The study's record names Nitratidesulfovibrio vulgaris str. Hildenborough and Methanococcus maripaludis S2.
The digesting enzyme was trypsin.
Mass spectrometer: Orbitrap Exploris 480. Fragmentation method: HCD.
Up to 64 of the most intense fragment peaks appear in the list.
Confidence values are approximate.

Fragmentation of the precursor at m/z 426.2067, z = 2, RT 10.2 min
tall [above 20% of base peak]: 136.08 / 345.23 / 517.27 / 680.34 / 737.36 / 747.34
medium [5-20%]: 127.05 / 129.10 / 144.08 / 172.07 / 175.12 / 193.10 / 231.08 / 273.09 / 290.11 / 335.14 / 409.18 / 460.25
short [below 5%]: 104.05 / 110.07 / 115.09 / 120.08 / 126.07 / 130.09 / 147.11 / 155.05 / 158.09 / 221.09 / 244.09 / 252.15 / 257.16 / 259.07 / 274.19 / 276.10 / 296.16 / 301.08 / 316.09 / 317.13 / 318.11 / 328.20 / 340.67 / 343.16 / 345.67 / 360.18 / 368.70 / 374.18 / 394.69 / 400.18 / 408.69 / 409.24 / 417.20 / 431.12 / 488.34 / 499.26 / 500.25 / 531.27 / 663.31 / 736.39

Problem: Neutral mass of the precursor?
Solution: Take the m/z, subtract 1.00728, multiply what remains by 2, and you get 850.399 Da.

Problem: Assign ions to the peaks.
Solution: 175.12 [y1 +R], 274.19 [y2 +V], 345.23 [y3 +A], 460.25 [y4 +D], 517.27 [y5 +G], 680.34 [y6 +Y], 340.67 [y6++], 737.36 [y7 +G], 172.07 [b2 +NG], 335.14 [b3 +Y], 158.09 [y1-NH3], 257.16 [y2-NH3], 328.20 [y3-NH3], 499.26 [y5-H2O], 500.25 [y5-NH3], 663.31 [y6-NH3], 360.18 [y7-H2O++], 155.05 [b2-NH3], 317.13 [b3-H2O], 318.11 [b3-NH3], 144.08 [a2], 417.20 [precursor-H2O++], 193.10 [internal GY-CO], 221.09 [internal GY], 244.09 [internal GDA], 343.16 [internal GDAV], 136.08 [Imm-Y]

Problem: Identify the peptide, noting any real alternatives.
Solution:
* NGYGDAVR (0.99)

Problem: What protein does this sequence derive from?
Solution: Aminopeptidase domain protein (DVU_1387, Q72C97, Nitratidesulfovibrio vulgaris), residues 388 to 395.

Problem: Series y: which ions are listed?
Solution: y1, y2, y3, y4, y5, y6 and y7.

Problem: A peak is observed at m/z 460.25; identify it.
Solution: For m/z 460.25, the assignment is y4: the last 4 residues (DAVR), charge 1+.

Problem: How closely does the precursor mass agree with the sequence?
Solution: Calculated m/z 426.2039 implies an error of +6.5 ppm.